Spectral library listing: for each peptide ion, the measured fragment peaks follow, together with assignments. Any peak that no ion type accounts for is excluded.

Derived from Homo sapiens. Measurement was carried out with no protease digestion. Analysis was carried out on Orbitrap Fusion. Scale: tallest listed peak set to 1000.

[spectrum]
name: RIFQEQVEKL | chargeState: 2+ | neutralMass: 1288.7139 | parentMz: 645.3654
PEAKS
101.070 | 24 <imm(Q)>; 102.055 | 71 <imm(E)>;
120.081 | 50 <imm(F)>; 240.134 | 299 <int EK-H2O>;
243.171 | 34 <y2-NH3>; 258.108 | 21 <int QE>;
258.146 | 25 <int EK>; 260.197 | 196 <y2>;
270.193 | 24 <b2>; 337.684 | 44 <b5++>;
371.230 | 29 <y3-H2O>; 389.239 | 25 <y3>;
417.264 | 69 <b3>; 545.318 | 158 <b4>;
657.336 | 51 <b5-NH3>; 674.363 | 413 <b5>;
774.428 | 136 <a6>; 785.397 | 103 <b6-NH3>;
802.421 | 810 <b6>; 873.495 | 768 <a7>;
884.461 | 39 <b7-NH3>; 901.490 | 512 <b7>;
1002.535 | 637 <y8-H2O>; 1013.500 | 44 <b8-NH3>;
1030.532 | 1000 <b8>
ID confidence: secure

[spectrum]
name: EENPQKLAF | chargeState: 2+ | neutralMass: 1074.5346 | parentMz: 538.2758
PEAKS
102.055 | 241 <a1>; 120.081 | 565 <imm(F)>;
166.087 | 1000 <y1>; 185.129 | 78 <int LA>;
226.119 | 665 <int PQ>; 231.098 | 425 <a2>;
237.124 | 284 <y2>; 241.082 | 409 <b2-H2O>;
259.093 | 254 <b2>; 340.163 | 92 <int NPQ>;
352.212 | 345 <y6++>; 354.215 | 579 <int PQK>;
355.126 | 277 <b3-H2O>; 370.246 | 78 <int QKL>;
452.180 | 99 <b4-H2O>; 467.299 | 419 <int PQKL>;
468.258 | 119 <int NPQK>; 469.205 | 103 <int ENPQ>;
478.304 | 301 <y4>; 580.237 | 135 <b5-H2O>;
589.338 | 74 <y5-NH3>; 606.367 | 104 <y5>;
703.415 | 438 <y6>; 726.346 | 78 <b6>;
821.417 | 385 <b7-H2O>; 839.430 | 180 <b7>;
892.455 | 91 <b8-H2O>; 910.465 | 151 <b8>
ID confidence: secure